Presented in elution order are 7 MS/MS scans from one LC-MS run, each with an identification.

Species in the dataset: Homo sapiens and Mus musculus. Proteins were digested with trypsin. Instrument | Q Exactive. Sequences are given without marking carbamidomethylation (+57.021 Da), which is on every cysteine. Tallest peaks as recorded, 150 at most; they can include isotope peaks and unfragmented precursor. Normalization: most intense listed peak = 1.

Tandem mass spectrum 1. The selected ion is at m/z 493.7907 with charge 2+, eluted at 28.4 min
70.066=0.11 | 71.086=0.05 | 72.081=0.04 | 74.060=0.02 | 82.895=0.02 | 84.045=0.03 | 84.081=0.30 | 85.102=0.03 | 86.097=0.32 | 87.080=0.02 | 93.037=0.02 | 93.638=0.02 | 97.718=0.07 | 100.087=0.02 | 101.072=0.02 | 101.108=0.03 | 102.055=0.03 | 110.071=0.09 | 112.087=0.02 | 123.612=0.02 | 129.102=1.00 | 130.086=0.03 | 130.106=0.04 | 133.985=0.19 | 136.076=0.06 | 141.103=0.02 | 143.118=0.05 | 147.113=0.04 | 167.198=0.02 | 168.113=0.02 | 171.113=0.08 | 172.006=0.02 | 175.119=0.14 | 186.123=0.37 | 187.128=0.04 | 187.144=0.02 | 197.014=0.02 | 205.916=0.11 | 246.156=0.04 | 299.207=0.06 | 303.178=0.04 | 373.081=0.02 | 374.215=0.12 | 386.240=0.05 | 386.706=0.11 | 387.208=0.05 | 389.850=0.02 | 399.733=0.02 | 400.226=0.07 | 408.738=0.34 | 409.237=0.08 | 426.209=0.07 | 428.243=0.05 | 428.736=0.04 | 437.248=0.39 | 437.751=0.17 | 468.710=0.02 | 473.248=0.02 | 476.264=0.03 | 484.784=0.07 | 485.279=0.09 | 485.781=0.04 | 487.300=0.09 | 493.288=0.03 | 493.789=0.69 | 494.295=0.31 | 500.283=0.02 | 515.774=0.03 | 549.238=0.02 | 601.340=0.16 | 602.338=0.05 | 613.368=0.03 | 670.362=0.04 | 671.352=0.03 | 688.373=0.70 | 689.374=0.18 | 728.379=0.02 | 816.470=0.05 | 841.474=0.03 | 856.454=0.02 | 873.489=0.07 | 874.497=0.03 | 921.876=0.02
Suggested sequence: LGKSNIQAR (99%)
Bonds covered: 8 of 8
Residues the ladder does not order: none
Ion assignments: 84.045 [Imm-Q-NH3]; 84.081 [Imm-K-NH3]; 86.097 [Imm-L/I]; 101.072 [Imm-Q]; 101.108 [Imm-K]; 112.087 [Imm-R-NH3]; 143.118 [a2]; 171.113 [b2]; 175.119 [y1]; 186.123 [GK internal]; 187.128 [GK internal iso1]; 246.156 [y2]; 299.207 [b3]; 374.215 [y3]; 386.240 [b4]; 399.733 [y7-H2O^2]; 400.226 [y7-NH3^2]; 408.738 [y7^2]; 409.237 [y7^2 iso1]; 428.243 [y8-H2O^2]; 428.736 [y8-NH3^2]; 437.248 [y8^2]; 437.751 [y8^2 iso1]; 484.784 [precursor-H2O^2]; 485.279 [precursor-NH3^2]; 485.781 [precursor-NH3^2 iso1]; 487.300 [y4]; 493.789 [precursor^2]; 494.295 [precursor^2 iso1]; 500.283 [b5]; 601.340 [y5]; 602.338 [y5 iso1]; 613.368 [b6]; 670.362 [y6-H2O]; 671.352 [y6-NH3]; 688.373 [y6]; 689.374 [y6 iso1]; 816.470 [y7]; 873.489 [y8]; 874.497 [y8 iso1]

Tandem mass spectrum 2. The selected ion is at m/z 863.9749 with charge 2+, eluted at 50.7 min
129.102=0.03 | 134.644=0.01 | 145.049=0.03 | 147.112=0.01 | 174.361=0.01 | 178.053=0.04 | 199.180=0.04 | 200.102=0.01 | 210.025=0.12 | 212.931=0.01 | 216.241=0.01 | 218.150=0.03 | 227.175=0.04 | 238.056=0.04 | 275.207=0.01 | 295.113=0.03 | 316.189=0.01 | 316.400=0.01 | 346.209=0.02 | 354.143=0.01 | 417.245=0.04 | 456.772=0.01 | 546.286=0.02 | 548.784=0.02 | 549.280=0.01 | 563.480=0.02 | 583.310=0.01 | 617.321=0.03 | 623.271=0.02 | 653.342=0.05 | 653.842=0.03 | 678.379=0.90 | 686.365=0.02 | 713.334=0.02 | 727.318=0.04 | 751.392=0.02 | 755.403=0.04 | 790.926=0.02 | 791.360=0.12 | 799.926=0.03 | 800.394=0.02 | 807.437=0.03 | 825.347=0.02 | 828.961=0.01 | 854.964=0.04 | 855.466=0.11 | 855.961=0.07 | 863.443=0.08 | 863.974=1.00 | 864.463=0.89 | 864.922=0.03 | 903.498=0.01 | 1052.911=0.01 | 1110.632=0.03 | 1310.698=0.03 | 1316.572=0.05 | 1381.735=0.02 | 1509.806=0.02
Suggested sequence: ILEENNRKIAEAQAK (99%)
Bonds covered: 10 of 14
Residues the ladder does not order: E4-N6, R7-I9
Ion assignments: 129.102 [y1-H2O]; 147.112 [y1]; 199.180 [a2]; 218.150 [y2]; 227.175 [b2]; 346.209 [y3]; 417.245 [y4]; 546.286 [y5]; 617.321 [y6]; 686.365 [y12^2]; 713.334 [b6]; 755.403 [b13^2]; 790.926 [b14^2]; 807.437 [y14^2]; 854.964 [precursor-H2O^2]; 855.466 [precursor-NH3^2]; 855.961 [precursor-NH3^2 iso1]; 863.974 [precursor^2]; 1110.632 [b9]; 1310.698 [b11]; 1381.735 [b12]; 1509.806 [b13]

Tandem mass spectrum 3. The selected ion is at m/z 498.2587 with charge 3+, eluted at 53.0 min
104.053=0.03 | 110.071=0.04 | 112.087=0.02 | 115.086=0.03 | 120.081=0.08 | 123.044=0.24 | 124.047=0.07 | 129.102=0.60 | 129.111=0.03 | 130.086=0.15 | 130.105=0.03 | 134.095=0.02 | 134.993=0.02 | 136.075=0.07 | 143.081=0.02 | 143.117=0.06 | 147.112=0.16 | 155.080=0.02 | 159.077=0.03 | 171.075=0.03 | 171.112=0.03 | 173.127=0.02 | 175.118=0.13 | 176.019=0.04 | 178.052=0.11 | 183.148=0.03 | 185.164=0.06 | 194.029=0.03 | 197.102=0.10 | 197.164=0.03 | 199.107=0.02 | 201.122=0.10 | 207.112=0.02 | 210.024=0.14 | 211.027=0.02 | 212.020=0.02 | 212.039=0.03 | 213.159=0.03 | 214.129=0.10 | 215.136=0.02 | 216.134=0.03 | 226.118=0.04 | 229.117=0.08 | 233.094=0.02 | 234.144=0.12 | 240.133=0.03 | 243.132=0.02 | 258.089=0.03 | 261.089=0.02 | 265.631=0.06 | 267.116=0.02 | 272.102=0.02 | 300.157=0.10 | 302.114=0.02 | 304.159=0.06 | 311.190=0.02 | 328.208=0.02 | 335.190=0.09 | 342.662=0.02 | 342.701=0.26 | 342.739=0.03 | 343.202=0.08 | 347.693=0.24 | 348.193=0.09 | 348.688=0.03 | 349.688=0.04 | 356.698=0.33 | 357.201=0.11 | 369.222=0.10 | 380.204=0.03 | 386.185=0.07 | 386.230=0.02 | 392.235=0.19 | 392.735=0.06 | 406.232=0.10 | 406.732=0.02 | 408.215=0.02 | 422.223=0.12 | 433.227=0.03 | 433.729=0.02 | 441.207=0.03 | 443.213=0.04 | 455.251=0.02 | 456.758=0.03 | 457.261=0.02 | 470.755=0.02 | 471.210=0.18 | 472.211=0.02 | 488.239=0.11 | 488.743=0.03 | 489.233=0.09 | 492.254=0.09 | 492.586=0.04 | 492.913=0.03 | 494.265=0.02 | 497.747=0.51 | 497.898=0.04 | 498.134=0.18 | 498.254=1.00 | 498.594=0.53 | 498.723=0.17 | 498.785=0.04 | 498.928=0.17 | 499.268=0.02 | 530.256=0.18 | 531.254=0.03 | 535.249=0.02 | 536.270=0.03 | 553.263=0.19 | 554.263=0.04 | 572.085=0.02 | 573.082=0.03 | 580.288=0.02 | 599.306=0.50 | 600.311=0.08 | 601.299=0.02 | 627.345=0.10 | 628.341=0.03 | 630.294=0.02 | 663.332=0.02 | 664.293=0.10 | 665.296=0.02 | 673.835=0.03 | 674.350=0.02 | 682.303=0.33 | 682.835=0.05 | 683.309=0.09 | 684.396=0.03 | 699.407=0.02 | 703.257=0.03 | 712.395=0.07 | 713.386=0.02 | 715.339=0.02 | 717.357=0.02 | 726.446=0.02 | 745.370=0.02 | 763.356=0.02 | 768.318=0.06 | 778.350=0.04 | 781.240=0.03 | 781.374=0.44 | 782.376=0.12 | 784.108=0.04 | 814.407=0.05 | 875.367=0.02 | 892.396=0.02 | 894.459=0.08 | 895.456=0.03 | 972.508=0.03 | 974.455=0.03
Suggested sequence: GRPCKIVEMSTSK (99%)
Bonds covered: 10 of 12
Residues the ladder does not order: G1-R2, P3-C4
Ion assignments: 104.053 [Imm-M]; 112.087 [Imm-R-NH3]; 129.102 [y1-H2O]; 129.111 [Imm-R]; 130.086 [y1-NH3]; 130.105 [y1-H2O iso1]; 147.112 [y1]; 185.164 [IV-CO internal]; 197.102 [b2-NH3]; 201.122 [VE-CO internal]; 213.159 [IV internal]; 214.129 [b2]; 216.134 [y2-H2O]; 229.117 [VE internal]; 233.094 [EM-CO internal]; 234.144 [y2]; 258.089 [PC internal]; 261.089 [EM internal]; 300.157 [b5^2]; 335.190 [y3]; 347.693 [b6-H2O^2]; 348.193 [b6-H2O^2 iso1]; 356.698 [b6^2]; 357.201 [b6^2 iso1]; 386.185 [PCK internal]; 406.232 [b7^2]; 406.732 [b7^2 iso1]; 422.223 [y4]; 443.213 [a4]; 470.755 [b8^2]; 471.210 [b4]; 472.211 [b4 iso1]; 492.254 [precursor-H2O^3]; 492.586 [precursor-H2O^3 iso1]; 498.254 [precursor^3]; 499.268 [PCKI internal]; 535.249 [y5-H2O]; 536.270 [b9^2]; 553.263 [y5]; 554.263 [y5 iso1]; 599.306 [b5]; 600.311 [b5 iso1]; 664.293 [y6-H2O]; 665.296 [y6-H2O iso1]; 673.835 [b12^2]; 682.303 [y6]; 683.309 [y6 iso1]; 684.396 [a6]; 712.395 [b6]; 763.356 [y7-H2O]; 781.374 [y7]; 782.376 [y7 iso1]; 894.459 [y8]; 895.456 [y8 iso1]

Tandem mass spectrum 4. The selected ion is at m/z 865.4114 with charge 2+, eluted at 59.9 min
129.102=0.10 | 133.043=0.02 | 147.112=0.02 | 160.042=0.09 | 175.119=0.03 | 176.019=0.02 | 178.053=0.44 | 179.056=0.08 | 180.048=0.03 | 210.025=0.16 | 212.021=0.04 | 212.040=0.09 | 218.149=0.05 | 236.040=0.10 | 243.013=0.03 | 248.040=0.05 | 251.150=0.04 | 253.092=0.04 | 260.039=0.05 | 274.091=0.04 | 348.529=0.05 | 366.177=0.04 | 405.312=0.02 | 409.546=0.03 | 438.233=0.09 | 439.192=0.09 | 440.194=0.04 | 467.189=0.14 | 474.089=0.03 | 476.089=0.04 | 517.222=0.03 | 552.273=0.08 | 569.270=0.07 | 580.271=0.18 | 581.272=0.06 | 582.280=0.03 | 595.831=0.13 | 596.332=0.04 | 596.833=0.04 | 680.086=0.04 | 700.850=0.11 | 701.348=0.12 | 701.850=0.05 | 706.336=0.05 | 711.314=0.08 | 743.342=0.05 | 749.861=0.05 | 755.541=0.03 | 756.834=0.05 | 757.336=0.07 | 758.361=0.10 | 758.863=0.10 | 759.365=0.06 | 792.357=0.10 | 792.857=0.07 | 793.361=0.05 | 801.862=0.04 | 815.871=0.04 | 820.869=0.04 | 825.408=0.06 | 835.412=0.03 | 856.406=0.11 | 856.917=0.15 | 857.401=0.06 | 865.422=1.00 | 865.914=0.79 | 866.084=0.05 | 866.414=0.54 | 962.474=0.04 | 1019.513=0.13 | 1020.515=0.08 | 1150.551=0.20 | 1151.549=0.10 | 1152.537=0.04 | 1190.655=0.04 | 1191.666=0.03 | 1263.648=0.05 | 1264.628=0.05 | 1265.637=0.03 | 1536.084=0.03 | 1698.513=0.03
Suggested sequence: VDDHLMGKQHMGYAK (99%)
Bonds covered: 12 of 14
Residues the ladder does not order: K8-Q9, G12-Y13
Ion assignments: 129.102 [y1-H2O]; 147.112 [y1]; 218.149 [y2]; 366.177 [DHL internal]; 438.233 [y4]; 439.192 [a4]; 440.194 [a4 iso1]; 467.189 [b4]; 552.273 [a5]; 569.270 [y5]; 580.271 [b5]; 581.272 [b5 iso1]; 582.280 [b5 iso2]; 700.850 [y12^2]; 701.348 [y12^2 iso1]; 701.850 [y12^2 iso2]; 706.336 [y6]; 711.314 [b6]; 749.861 [y13-NH3^2]; 756.834 [b13^2]; 757.336 [b13^2 iso1]; 758.361 [y13^2]; 758.863 [y13^2 iso1]; 759.365 [y13^2 iso2]; 792.357 [b14^2]; 792.857 [b14^2 iso1]; 793.361 [b14^2 iso2]; 815.871 [y14^2]; 856.406 [precursor-H2O^2]; 962.474 [y8]; 1019.513 [y9]; 1020.515 [y9 iso1]; 1150.551 [y10]; 1151.549 [y10 iso1]; 1263.648 [y11]

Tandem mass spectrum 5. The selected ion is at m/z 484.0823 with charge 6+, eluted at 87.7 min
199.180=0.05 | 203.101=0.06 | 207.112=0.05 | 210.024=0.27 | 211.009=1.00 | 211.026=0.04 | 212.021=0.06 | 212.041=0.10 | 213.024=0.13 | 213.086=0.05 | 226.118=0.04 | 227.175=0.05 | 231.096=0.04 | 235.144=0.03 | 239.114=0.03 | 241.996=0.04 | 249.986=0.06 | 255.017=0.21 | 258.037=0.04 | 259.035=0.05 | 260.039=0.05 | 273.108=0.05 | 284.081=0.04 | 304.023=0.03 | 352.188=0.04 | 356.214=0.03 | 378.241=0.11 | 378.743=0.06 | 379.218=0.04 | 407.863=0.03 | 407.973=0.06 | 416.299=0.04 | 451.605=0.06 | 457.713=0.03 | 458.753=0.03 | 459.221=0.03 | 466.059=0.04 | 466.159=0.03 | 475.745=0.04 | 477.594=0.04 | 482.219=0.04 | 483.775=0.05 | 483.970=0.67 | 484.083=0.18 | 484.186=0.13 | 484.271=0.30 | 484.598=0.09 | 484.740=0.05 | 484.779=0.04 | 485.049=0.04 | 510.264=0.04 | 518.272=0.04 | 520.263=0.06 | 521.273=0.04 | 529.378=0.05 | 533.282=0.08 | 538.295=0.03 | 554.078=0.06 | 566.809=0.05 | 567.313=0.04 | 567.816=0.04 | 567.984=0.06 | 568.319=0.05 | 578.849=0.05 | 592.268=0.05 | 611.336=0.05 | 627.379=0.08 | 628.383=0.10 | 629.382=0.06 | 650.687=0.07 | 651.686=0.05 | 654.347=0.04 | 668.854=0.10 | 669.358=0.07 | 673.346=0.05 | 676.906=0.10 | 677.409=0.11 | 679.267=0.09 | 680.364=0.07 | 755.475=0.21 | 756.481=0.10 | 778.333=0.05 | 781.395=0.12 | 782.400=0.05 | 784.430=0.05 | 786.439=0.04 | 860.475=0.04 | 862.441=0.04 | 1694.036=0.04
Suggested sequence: VYREDDTATEETHPVSWKPEIIKR (90%)
Bonds covered: 9 of 23
Residues the ladder does not order: V1-D6, T7-A8, T9-E10, E11-H13, S16-K18, P19-E20, I22-R24
Ion assignments: 235.144 [a2]; 378.241 [y6^2]; 378.743 [y6^2 iso1]; 416.299 [y3]; 451.605 [y11^3]; 484.083 [precursor^6]; 529.378 [y4]; 578.849 [y9^2]; 628.383 [y10^2]; 650.687 [y16^3]; 676.906 [y11^2]; 677.409 [y11^2 iso1]; 755.475 [y6]; 756.481 [y6 iso1]; 778.333 [b6]; 860.475 [y14^2]

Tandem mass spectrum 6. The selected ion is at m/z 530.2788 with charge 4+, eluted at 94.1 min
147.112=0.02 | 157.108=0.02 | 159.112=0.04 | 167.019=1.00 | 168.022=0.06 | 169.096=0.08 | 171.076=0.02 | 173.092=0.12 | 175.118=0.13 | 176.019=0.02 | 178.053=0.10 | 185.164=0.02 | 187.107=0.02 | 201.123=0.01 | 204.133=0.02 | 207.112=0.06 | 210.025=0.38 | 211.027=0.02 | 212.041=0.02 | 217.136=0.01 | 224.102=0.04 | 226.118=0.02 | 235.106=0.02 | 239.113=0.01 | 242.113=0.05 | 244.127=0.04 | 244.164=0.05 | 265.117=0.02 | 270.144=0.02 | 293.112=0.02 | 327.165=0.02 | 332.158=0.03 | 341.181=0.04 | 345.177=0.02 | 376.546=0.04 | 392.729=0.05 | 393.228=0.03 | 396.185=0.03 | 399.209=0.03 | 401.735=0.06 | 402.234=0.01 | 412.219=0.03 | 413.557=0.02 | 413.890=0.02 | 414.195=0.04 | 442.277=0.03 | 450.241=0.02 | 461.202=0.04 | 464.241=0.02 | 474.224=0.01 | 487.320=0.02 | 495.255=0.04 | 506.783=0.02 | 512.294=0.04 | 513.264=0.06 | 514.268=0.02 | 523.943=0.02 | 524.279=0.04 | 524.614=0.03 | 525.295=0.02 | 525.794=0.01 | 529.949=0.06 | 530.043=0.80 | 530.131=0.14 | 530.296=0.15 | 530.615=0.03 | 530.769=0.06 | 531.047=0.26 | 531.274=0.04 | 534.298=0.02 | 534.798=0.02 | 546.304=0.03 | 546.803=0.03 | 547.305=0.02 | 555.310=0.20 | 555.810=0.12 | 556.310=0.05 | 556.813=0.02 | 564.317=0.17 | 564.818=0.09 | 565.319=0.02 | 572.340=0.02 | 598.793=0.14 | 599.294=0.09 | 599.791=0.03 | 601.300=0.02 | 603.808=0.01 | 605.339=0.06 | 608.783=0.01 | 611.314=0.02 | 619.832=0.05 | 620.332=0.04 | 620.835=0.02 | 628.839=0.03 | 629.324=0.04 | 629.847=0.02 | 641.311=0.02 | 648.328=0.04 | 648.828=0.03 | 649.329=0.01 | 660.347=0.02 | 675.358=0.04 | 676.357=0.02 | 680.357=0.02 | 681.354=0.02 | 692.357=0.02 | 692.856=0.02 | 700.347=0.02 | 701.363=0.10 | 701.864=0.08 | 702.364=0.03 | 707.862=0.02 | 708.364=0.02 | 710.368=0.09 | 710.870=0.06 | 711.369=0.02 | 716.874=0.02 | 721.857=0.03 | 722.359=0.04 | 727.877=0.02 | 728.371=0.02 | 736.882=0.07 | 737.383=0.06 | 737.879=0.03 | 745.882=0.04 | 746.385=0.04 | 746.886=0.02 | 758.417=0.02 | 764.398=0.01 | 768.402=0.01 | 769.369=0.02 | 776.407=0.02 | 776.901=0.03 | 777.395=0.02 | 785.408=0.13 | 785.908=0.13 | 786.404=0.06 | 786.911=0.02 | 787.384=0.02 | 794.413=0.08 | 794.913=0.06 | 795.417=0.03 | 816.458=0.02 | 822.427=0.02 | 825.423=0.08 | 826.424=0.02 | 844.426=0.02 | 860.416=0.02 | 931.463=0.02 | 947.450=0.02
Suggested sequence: TAATSVPAYEPLDSLDRRR (99%)
Bonds covered: 11 of 18
Residues the ladder does not order: T1-A2, S5-V6, P11-D13, S14-D16
Ion assignments: 157.108 [y1-H2O]; 173.092 [b2]; 175.118 [y1]; 226.118 [b3-H2O]; 244.127 [b3]; 244.164 [y3^2]; 327.165 [b4-H2O]; 332.158 [PAY internal]; 345.177 [b4]; 376.546 [y9^3]; 392.729 [y6-H2O^2]; 393.228 [y6-H2O^2 iso1]; 401.735 [y6^2]; 402.234 [y6^2 iso1]; 414.195 [b5-H2O]; 450.241 [y7-H2O^2]; 461.202 [PAYE internal]; 487.320 [y3]; 506.783 [y8-H2O^2]; 513.264 [b6-H2O]; 514.268 [b6-H2O iso1]; 555.310 [y9-H2O^2]; 555.810 [y9-H2O^2 iso1]; 556.310 [y9-H2O^2 iso2]; 556.813 [y9-H2O^2 iso3]; 564.317 [y9^2]; 564.818 [y9^2 iso1]; 565.319 [y9^2 iso2]; 619.832 [y10-H2O^2]; 620.332 [y10-H2O^2 iso1]; 620.835 [y10-H2O^2 iso2]; 628.839 [y10^2]; 641.311 [PLDSLD internal]; 701.363 [y11-H2O^2]; 701.864 [y11-H2O^2 iso1]; 702.364 [y11-H2O^2 iso2]; 710.368 [y11^2]; 710.870 [y11^2 iso1]; 711.369 [y11^2 iso2]; 736.882 [y12-H2O^2]; 737.383 [y12-H2O^2 iso1]; 737.879 [y12-H2O^2 iso2]; 745.882 [y12^2]; 746.385 [y12^2 iso1]; 746.886 [y12^2 iso2]; 785.408 [y13-H2O^2]; 785.908 [y13-H2O^2 iso1]; 786.404 [y13-H2O^2 iso2]; 786.911 [y13-H2O^2 iso3]; 794.413 [y13^2]; 794.913 [y13^2 iso1]; 795.417 [y13^2 iso2]; 844.426 [b9-H2O]

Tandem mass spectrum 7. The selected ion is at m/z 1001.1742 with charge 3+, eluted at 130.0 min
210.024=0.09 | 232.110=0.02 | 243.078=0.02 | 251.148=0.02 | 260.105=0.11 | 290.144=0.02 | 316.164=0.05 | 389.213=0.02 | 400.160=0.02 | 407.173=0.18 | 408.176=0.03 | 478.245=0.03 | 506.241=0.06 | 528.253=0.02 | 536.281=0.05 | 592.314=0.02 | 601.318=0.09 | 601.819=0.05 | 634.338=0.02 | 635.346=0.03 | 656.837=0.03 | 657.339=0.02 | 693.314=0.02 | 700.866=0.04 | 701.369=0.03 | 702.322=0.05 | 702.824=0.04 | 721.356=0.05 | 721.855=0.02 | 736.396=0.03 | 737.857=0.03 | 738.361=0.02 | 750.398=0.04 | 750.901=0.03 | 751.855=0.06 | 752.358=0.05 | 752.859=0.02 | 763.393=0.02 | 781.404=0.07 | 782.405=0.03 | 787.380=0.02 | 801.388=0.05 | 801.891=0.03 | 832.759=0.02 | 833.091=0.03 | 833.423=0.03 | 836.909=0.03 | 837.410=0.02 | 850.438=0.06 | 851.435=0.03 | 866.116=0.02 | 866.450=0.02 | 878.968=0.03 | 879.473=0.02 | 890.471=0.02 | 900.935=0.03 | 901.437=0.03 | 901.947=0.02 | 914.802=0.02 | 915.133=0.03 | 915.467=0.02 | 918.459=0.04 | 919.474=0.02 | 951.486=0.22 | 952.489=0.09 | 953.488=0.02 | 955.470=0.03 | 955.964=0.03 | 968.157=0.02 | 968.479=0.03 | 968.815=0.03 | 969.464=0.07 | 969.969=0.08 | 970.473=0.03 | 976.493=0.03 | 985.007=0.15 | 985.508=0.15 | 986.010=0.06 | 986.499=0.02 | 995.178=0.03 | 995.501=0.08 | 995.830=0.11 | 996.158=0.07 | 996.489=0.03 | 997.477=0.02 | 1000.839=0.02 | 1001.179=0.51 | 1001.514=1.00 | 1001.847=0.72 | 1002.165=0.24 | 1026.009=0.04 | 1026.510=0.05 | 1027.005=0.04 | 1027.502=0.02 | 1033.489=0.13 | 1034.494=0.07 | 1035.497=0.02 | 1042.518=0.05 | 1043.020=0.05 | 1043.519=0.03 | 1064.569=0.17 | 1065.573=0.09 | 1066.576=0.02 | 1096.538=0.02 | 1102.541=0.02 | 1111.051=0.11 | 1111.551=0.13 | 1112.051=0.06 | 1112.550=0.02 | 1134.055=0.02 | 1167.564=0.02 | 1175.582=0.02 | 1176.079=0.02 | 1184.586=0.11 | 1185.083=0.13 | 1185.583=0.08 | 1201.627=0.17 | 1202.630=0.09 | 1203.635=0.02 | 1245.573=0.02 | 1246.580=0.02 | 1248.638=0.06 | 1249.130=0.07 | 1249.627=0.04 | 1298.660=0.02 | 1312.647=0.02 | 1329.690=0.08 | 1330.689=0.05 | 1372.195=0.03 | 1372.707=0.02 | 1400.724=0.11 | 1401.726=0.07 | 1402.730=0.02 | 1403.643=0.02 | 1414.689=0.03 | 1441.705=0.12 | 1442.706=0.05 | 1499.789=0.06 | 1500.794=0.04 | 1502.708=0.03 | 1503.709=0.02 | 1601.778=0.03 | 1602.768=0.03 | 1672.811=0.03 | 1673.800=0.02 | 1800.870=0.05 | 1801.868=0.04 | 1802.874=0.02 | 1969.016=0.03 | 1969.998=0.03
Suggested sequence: VCFVKFHDPDSAVVAQHLTNTVFVDR (99%)
Bonds covered: 21 of 25
Residues the ladder does not order: V1-C2, P9-D10, S11-A12, D25-R26
Ion assignments: 232.110 [a2]; 251.148 [HL internal]; 260.105 [b2]; 290.144 [y2]; 389.213 [y3]; 400.160 [FHD internal]; 407.173 [b3]; 408.176 [b3 iso1]; 478.245 [a4]; 506.241 [b4]; 528.253 [KFHD internal]; 536.281 [y4]; 592.314 [y10-H2O^2]; 601.318 [y10^2]; 601.819 [y10^2 iso1]; 634.338 [b5]; 635.346 [y5]; 656.837 [y11-NH3^2]; 657.339 [y11-NH3^2 iso1]; 693.314 [b12-H2O^2]; 700.866 [y12^2]; 701.369 [y12^2 iso1]; 702.322 [b12^2]; 702.824 [b12^2 iso1]; 736.396 [y6]; 750.398 [y13^2]; 750.901 [y13^2 iso1]; 751.855 [b13^2]; 752.358 [b13^2 iso1]; 752.859 [b13^2 iso2]; 763.393 [b6-H2O]; 781.404 [b6]; 782.405 [b6 iso1]; 801.388 [b14^2]; 801.891 [b14^2 iso1]; 836.909 [b15^2]; 837.410 [b15^2 iso1]; 850.438 [y7]; 851.435 [y7 iso1]; 878.968 [y16^2]; 879.473 [y16^2 iso1]; 890.471 [a7]; 900.935 [b16^2]; 901.437 [b16^2 iso1]; 914.802 [y24^3]; 915.133 [y24^3 iso1]; 915.467 [y24^3 iso2]; 918.459 [b7]; 951.486 [y8]; 952.489 [y8 iso1]; 953.488 [y8 iso2]; 969.464 [b17^2]; 969.969 [b17^2 iso1]; 970.473 [b17^2 iso2]; 976.493 [y18-NH3^2]; 985.007 [y18^2]; 985.508 [y18^2 iso1]; 986.010 [y18^2 iso2]; 995.501 [precursor-NH3^3]; 995.830 [precursor-NH3^3 iso1]; 996.158 [precursor-NH3^3 iso2]; 996.489 [precursor-NH3^3 iso3]; 1026.009 [b18^2]; 1026.510 [b18^2 iso1]; 1027.005 [b18^2 iso2]; 1027.502 [b18^2 iso3]; 1033.489 [b8]; 1034.494 [b8 iso1]; 1035.497 [b8 iso2]; 1042.518 [y19^2]; 1043.020 [y19^2 iso1]; 1043.519 [y19^2 iso2]; 1064.569 [y9]; 1065.573 [y9 iso1]; 1066.576 [y9 iso2]; 1102.541 [y20-NH3^2]; 1111.051 [y20^2]; 1111.551 [y20^2 iso1]; 1112.051 [y20^2 iso2]; 1112.550 [y20^2 iso3]; 1184.586 [y21^2]; 1185.083 [y21^2 iso1]; 1185.583 [y21^2 iso2]; 1201.627 [y10]; 1202.630 [y10 iso1]; 1203.635 [y10 iso2]; 1245.573 [b10]; 1246.580 [b10 iso1]; 1248.638 [y22^2]; 1249.130 [y22^2 iso1]; 1249.627 [y22^2 iso2]; 1329.690 [y11]; 1330.689 [y11 iso1]; 1400.724 [y12]; 1401.726 [y12 iso1]; 1402.730 [y12 iso2]; 1403.643 [b12]; 1499.789 [y13]; 1500.794 [y13 iso1]; 1502.708 [b13]; 1503.709 [b13 iso1]; 1601.778 [b14]; 1602.768 [b14 iso1]; 1672.811 [b15]; 1673.800 [b15 iso1]; 1800.870 [b16]; 1801.868 [b16 iso1]; 1802.874 [b16 iso2]; 1969.016 [y18]